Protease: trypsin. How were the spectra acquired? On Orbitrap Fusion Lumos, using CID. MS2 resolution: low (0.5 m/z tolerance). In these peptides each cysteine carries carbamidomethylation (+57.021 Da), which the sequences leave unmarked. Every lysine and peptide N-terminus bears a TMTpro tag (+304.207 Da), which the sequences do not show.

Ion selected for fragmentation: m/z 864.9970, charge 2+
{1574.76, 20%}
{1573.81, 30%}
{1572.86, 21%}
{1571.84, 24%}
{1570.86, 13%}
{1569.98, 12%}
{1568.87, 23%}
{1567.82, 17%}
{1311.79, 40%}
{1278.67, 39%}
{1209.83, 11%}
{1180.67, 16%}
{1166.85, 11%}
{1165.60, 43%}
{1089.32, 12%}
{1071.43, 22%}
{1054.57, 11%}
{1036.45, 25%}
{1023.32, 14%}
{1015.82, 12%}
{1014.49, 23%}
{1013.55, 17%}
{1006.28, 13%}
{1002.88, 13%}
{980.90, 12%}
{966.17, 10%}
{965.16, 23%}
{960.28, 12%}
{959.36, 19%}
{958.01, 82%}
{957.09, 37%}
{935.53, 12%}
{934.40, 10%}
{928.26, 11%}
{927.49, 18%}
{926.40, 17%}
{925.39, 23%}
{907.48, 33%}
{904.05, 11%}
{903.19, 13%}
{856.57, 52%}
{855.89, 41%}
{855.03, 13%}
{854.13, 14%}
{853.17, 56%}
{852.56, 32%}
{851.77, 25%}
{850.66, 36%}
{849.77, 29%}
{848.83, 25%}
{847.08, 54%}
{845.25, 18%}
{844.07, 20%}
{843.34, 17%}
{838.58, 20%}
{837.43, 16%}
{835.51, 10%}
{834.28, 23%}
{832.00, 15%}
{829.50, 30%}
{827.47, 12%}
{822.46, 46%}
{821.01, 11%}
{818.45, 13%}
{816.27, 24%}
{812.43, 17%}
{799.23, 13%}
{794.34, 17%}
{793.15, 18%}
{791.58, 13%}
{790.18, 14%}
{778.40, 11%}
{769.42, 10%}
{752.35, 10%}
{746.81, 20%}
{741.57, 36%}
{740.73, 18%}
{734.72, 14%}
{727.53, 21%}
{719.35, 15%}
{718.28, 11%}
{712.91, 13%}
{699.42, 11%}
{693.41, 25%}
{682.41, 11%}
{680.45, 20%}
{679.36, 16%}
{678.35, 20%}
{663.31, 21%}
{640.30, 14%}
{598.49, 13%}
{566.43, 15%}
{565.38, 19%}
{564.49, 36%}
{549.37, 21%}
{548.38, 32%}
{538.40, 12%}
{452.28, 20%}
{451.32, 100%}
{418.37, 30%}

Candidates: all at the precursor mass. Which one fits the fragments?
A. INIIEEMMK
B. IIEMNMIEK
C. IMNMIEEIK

IMNMIEEIK, candidate C. b and y ion matches: 5 for A, 7 for B and 15 for C.

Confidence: very high, 99%
Annotated peaks:
* 418.37 = b1+
* 451.32 = y1+
* 452.28 = y1+ iso1
* 549.37 = b2+
* 564.49 = y2+
* 663.31 = b3+
* 693.41 = y3+
* 822.46 = y4+
* 855.89 = prec-H2O++
* 907.48 = b5+
* 935.53 = y5+
* 1036.45 = b6+
* 1165.60 = b7+
* 1180.67 = y7+
* 1278.67 = b8+
* 1311.79 = y8+